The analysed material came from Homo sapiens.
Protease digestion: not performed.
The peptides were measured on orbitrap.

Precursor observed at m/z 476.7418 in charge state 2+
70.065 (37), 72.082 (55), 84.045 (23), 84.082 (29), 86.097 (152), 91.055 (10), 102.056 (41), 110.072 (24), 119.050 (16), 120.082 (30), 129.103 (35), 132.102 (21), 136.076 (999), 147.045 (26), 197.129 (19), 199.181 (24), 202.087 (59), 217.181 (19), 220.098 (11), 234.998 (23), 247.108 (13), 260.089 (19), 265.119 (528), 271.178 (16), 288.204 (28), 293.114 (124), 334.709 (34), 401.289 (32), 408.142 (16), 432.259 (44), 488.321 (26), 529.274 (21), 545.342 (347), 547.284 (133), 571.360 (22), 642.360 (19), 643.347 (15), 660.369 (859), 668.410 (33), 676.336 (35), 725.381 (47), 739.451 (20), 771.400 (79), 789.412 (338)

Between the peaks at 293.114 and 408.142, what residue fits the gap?
For a gap of 115.028, the match is aspartate (D), with residue mass 115.027.

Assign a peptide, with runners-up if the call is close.
YEDGSIRI 99%

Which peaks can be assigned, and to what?
132.102  y1
288.204  y2
401.289  y3
488.321  y4
545.342  y5
660.369  y6
789.412  y7
293.114  b2
408.142  b3
271.178  y2-NH3
642.360  y6-H2O
643.347  y6-NH3
771.400  y7-H2O
265.119  a2
260.089  internal-DGS
84.045  imm. E-H2O
86.097  imm. L/I
102.056  imm. E
136.076  imm. Y

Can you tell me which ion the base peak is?
The signal at m/z 136.076 corresponds to imm. Y, namely the immonium ion of tyrosine.

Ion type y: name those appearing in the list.
y1, y2, y3, y4, y5, y6 and y7.